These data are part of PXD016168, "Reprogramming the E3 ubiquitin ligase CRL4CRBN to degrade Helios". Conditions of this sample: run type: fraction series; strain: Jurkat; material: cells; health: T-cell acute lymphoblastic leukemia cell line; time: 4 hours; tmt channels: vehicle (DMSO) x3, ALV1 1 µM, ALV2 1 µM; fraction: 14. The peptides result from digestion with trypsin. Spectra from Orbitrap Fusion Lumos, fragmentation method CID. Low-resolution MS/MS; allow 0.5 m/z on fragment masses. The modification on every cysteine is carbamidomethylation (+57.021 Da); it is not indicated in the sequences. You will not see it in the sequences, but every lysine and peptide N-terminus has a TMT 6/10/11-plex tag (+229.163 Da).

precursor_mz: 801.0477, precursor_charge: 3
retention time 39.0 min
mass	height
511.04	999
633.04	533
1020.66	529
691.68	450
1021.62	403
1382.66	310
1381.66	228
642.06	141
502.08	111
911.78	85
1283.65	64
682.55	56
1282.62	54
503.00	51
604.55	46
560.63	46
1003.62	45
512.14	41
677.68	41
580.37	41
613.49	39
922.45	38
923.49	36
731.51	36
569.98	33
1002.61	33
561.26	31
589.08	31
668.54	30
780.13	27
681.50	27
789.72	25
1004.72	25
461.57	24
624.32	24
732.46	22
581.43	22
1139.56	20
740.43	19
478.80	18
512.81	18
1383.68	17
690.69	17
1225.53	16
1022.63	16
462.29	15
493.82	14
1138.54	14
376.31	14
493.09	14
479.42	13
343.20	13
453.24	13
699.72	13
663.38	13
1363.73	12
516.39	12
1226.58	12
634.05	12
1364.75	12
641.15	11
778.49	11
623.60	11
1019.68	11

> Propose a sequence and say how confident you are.
1. SESEMETDSGVPQNTGM(ox)K: 99%

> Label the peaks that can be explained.
  502.08 y_7-H2O++
  511.04 y_7++
  580.37 y_3
  589.08 y_9++
  613.49 b_9++
  642.06 b_10++
  681.50 y_4
  682.55 b_11-H2O++
  691.68 b_11++
  911.78 b_15++
  922.45 b_6
  1002.61 y_7-H2O
  1003.62 y_7-NH3
  1004.72 y_7-NH3 isotope
  1020.66 y_7
  1021.62 y_7 isotope
  1225.53 b_9
  1226.58 b_9 isotope
  1282.62 b_10
  1381.66 b_11

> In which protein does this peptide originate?
La-related protein 7 (LARP7, Q4G0J3), residues 411 to 428.

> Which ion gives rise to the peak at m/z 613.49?
The peak at m/z 613.49 belongs to b_9++, i.e. the first 9 residues (SESEMETDS), charge 2+.

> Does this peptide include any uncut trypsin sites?
No site was missed.